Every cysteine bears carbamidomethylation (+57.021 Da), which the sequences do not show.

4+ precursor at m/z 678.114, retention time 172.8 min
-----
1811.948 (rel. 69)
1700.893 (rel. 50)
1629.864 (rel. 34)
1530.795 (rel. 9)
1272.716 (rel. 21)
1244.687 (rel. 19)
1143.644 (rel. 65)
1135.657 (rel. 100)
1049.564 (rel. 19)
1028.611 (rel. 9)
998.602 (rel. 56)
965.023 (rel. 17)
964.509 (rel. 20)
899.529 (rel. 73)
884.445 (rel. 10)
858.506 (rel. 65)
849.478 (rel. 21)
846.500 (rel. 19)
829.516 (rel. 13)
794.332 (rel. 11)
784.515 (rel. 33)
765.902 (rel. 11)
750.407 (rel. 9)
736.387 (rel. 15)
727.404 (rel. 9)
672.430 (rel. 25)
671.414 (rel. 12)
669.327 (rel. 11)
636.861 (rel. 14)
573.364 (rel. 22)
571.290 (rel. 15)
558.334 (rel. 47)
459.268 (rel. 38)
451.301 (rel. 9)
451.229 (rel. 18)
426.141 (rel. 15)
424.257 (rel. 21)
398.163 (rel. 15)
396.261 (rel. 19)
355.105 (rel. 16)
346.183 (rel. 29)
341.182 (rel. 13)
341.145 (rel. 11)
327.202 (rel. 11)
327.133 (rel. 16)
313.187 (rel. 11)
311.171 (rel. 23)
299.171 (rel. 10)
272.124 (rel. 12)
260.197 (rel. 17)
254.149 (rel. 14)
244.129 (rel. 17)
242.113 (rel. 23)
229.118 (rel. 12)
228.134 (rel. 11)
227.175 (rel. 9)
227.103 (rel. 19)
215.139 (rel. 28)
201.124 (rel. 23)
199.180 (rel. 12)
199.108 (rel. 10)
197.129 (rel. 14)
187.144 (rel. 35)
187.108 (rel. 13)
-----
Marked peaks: 346.18 is y3 +GNR, 459.27 is y4 +I, 558.33 is y5 +V, 671.41 is y6 +I, 784.52 is y7 +L, 899.53 is y8 +D, 998.60 is y9 +V, 1135.66 is y10 +H, 1272.72 is y11 +H, 636.86 is y11^2, 1530.80 is y13 +EE, 765.90 is y13^2, 1629.86 is y14 +V, 1700.89 is y15 +A, 964.51 is y17^2 +VQ, 1049.56 is y19^2 +GI, 272.12 is b3 +N(deam)GV, 669.33 is b8, 571.29 is b17^3, 1811.95 is y16-NH3, 341.15 is b4-H2O, 244.13 is a3, 187.11 is internal VS, 199.18 is internal LI-CO, 201.12 is internal VE-CO, 227.18 is internal LI, 228.13 is internal VQ, 229.12 is internal VE, 242.11 is internal SPG, 254.15 is internal PGV, 299.17 is internal VQA, 311.17 is internal PGVG, 327.20 is internal GVGI, 341.18 is internal GVSP, 424.26 is internal PGVGI
Proposed peptide: N(deam)GVSPGVGIVQAVEEHHVDLIVIGNR
Conf.: probable
Modifications: deamidation on N1
Formula: C118H193N35O38
Monoisotopic mass: 2708.4246 Da
Matched intensity: 61%
Cleavages seen: 16 of 25
Source protein: Usp domain-containing protein (A0A5K4FGW4)
Residues: 100-125
Taxon: Schistosoma mansoni
Measured neutral mass: 2708.427 Da
Residues whose order the peaks leave open: N1-V3, S4-V7, V10-Q11, G24-R26

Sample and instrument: Source species: Schistosoma mansoni. Recorded for this sample: material: male head; time: adult, 45 days after mouse infection; sex: male. Protease used: trypsin.